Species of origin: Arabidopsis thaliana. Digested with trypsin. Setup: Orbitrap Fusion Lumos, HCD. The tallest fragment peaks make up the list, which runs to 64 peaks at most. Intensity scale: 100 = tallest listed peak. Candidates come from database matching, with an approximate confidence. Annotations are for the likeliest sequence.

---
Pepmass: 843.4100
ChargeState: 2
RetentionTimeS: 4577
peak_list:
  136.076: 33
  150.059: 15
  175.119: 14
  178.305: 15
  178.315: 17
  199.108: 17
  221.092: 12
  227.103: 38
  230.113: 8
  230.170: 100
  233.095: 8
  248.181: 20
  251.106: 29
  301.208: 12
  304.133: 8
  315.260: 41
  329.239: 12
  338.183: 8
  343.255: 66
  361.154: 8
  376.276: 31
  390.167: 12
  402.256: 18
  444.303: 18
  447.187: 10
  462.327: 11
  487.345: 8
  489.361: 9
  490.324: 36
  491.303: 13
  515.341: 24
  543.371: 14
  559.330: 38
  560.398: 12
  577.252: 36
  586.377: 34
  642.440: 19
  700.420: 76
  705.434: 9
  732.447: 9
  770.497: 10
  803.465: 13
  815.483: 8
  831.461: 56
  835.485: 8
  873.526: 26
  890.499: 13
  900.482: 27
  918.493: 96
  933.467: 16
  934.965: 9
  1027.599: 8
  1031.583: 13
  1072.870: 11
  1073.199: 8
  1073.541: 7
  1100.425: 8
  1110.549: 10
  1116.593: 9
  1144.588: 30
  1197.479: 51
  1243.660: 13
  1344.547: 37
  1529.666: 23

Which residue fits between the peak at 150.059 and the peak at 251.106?
The two peaks differ by 101.047; this matches threonine (T), residue mass 101.048.

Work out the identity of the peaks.
136.076: Imm-Y, 150.059: y1, 230.113: internal GAT, 230.170: whole tag, 233.095: y2-18, 251.106: y2, 301.208: b1, 304.133: y3-18, 361.154: y4-18, 390.167: internal PEY, 402.256: b2, 447.187: internal PEYG, 487.345: a3, 515.341: b3, 586.377: b4, 700.420: b5, 803.465: a6, 831.461: b6, 890.499: a7, 900.482: b7-18, 918.493: b7, 1116.593: a9, 1144.588: b9

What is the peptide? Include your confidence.
[TMT6plex]-ATIANMSPEYGATM
Probability: 99%

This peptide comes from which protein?
Aconitate hydratase 1 (ACO1, Q42560), residues 298 to 311; it is shared, with other genes numbering 6.

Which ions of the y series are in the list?
y1 and y2.